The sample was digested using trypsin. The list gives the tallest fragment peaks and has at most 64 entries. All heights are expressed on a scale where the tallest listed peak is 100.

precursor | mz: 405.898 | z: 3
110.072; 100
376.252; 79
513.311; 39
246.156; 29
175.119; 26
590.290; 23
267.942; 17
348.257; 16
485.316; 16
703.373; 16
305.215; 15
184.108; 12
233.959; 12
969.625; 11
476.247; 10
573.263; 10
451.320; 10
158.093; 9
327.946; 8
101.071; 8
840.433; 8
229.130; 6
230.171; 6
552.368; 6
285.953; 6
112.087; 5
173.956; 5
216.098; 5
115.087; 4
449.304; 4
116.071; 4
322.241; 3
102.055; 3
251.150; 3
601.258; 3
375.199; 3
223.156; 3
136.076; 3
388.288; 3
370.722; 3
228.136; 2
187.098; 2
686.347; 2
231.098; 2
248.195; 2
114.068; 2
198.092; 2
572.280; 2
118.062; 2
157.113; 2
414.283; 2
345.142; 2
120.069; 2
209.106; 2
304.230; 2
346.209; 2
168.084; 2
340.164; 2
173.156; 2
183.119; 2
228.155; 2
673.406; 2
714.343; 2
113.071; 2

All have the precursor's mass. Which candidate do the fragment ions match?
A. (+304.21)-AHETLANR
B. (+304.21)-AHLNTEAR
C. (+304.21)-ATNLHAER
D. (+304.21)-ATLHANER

It's B: (+304.21)-AHLNTEAR. For the b and y ions, the match counts are 5 for A, 10 for B, 4 for C and 3 for D.

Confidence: secure, 99%
Ion assignments:
Imm-E 102.055
Imm-H 110.072
Imm-R-NH3 112.087
y1-NH3 158.093
y1 175.119
int NT 216.098
int HL-CO 223.156
int LN 228.136
y2-NH3 229.130
int TE 231.098
y2 246.156
int HL 251.150
cleaved tag 305.215
int NTE 345.142
a1 348.257
b4 2+ 370.722
y3 375.199
b1 376.252
y4 476.247
a2 485.316
b2 513.311
y5-H2O 572.280
y5-NH3 573.263
y5 590.290
y6-NH3 686.347
y6 703.373
y7 840.433